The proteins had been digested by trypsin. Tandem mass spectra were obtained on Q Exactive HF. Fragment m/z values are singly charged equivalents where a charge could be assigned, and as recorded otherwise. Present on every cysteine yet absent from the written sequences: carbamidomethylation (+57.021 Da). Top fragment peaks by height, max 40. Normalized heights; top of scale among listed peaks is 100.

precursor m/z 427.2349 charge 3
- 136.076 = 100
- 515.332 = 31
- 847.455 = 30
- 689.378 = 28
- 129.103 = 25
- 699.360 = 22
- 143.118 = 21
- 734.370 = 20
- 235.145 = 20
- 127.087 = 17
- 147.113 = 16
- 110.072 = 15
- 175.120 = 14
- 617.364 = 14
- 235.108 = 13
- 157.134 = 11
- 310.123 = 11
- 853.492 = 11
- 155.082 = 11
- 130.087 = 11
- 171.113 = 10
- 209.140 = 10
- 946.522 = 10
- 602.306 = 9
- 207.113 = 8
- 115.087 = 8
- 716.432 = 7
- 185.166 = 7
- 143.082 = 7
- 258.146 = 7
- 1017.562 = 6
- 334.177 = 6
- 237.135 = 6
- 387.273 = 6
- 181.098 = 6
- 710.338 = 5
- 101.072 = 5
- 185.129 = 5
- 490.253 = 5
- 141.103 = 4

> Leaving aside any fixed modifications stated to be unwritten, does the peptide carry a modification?
Modifications to report: none.

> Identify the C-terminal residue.
The residue is lysine (K).

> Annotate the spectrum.
y(1)	147.113
y(6)	734.370
y(7)	847.455
y(8)	946.522
y(9)	1017.562
b(3)	334.177
y(1)-H2O	129.103
y(1)-NH3	130.087
y(2)-NH3	258.146
a(2)	235.145
immonium Q	101.072
immonium Y	136.076

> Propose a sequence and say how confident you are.
VYAVLSDKEQK
Estimated confidence: 99%
Alternative assignments: none close